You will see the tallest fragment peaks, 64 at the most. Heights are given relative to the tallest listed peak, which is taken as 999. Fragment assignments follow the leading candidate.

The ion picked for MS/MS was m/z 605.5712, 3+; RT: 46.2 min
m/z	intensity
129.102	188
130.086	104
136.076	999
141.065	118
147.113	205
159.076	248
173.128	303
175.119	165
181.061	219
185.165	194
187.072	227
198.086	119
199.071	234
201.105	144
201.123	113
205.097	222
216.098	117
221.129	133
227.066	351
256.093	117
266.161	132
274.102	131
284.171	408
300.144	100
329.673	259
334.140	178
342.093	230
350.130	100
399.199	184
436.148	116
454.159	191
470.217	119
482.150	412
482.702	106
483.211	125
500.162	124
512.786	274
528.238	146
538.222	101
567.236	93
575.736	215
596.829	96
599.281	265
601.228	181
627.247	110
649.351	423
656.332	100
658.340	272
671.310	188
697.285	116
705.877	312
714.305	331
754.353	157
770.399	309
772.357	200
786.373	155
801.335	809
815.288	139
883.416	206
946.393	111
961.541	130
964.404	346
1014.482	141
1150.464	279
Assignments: 129.102 (y1-18), 130.086 (y1-17), 136.076 (immonium Y), 141.065 (int GT-18), 147.113 (y1), 159.076 (int GT), 187.072 (int GE), 205.097 (int FG), 227.066 (b2-18), 256.093 (int DGT-18), 266.161 (y2-18), 274.102 (int DGT), 284.171 (y2), 300.144 (y5^2), 334.140 (int FGE), 342.093 (b3-18), 399.199 (y3), 482.702 (y8^2), 500.162 (b5-18), 528.238 (y4), 538.222 (y9-18^2), 575.736 (y10^2), 599.281 (y5), 697.285 (y6-17), 714.305 (y6), 801.335 (y7), 946.393 (y8-18), 964.404 (y8), 1150.464 (y10)
First choice: EDDGTFGEYSDAEDHK (near certain)
Modified residues: none
Calculated monoisotopic mass: 1813.6915 Da
Share of listed intensity explained: 52%
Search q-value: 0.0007
Protein: Neuronal cell adhesion molecule (Nrcam, Q810U4)
Neutral mass: 1813.692 Da
Stretches of unproven order: E1-F6, G7-E8

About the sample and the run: Species of origin: Mus musculus. Sample conditions: material: retina; genotype: Pde6b rd10 homozygous; health: retinitis pigmentosa model; time: postnatal day 38; setting: dark rearing to postnatal day 28, then cyclic light rearing for 9 days; sex: male. Protease used: trypsin. Acquisition: HCD on Q Exactive.